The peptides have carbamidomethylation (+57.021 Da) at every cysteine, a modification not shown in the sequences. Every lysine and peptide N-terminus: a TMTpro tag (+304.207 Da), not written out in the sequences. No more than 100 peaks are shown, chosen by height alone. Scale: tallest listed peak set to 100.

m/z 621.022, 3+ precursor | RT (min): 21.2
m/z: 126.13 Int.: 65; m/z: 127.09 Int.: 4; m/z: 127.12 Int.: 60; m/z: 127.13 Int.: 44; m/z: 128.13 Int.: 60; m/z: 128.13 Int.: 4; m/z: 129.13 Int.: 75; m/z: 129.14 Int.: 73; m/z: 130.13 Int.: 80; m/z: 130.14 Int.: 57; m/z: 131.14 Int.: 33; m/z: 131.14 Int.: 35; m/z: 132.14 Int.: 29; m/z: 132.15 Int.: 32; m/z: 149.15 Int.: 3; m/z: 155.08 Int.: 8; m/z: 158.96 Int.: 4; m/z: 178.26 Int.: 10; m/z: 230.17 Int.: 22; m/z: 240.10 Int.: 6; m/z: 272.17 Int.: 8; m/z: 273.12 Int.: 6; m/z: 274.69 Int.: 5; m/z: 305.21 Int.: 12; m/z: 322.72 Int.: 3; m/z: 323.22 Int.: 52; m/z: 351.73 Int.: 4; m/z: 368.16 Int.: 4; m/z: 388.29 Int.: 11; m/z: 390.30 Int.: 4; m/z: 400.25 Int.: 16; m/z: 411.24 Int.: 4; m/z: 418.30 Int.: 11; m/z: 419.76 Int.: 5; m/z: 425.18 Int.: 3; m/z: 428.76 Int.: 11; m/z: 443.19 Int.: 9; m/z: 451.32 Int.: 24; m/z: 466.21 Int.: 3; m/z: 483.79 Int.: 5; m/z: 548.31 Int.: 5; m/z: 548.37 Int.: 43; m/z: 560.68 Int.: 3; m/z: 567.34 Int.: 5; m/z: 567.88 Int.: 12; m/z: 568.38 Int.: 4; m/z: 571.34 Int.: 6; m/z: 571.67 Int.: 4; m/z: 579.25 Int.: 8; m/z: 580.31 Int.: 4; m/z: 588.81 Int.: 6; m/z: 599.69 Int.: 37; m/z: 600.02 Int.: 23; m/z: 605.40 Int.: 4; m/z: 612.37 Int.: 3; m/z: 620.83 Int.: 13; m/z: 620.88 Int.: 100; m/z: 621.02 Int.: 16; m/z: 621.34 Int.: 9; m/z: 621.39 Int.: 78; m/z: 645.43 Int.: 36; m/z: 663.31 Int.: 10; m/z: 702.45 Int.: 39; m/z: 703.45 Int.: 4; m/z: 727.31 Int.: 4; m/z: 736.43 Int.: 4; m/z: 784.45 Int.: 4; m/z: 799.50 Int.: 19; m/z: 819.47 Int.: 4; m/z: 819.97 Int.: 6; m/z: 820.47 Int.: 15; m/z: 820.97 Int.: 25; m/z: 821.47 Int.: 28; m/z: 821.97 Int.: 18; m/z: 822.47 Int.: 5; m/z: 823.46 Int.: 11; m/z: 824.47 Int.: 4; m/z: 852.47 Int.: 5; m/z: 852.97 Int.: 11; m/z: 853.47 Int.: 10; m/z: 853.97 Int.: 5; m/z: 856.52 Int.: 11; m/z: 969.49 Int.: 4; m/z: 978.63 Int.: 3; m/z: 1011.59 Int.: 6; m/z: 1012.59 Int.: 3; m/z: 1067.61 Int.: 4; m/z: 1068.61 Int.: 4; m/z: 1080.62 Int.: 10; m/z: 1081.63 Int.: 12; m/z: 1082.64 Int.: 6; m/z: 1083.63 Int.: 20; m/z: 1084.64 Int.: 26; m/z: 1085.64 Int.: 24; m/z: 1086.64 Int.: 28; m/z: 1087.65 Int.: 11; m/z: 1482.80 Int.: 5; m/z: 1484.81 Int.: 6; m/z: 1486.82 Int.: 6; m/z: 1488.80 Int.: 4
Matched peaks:
451.32,y1
548.37,y2
274.69,y2^2
605.40,y3
702.45,y4
351.73,y4^2
567.88,y5^2
727.31,b3
580.31,b4^2
663.31,b3-CH4SO
599.69,precursor-CH4SO^3
621.02,precursor^3
305.21,intact tag
126.13,tag reporter
127.12,tag reporter
127.13,tag reporter
128.13,tag reporter
128.13,tag reporter
129.13,tag reporter
129.14,tag reporter
130.13,tag reporter
130.14,tag reporter
131.14,tag reporter
131.14,tag reporter
132.14,tag reporter
132.15,tag reporter
568.38,y5^2 iso1
600.02,precursor-CH4SO^3 iso1
703.45,y4 iso1
Likeliest peptide: CM[+15.9949]DKPGPK
Match confidence: 0.99
Competing matches: n/a
Modifications: oxidation on M2; Monoisotopic mass: 1860.0419 Da; Intensity explained: 51%; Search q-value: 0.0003; Observed mass: 1860.044 Da; Order not fixed by the main ion series: C1-D3

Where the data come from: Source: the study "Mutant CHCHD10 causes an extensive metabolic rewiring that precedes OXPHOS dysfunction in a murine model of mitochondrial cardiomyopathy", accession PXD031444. Sample organism: Mus musculus. The sample: material: heart. The digest was prepared with trypsin. Fragment spectra were generated by HCD and measured on Orbitrap Fusion Lumos.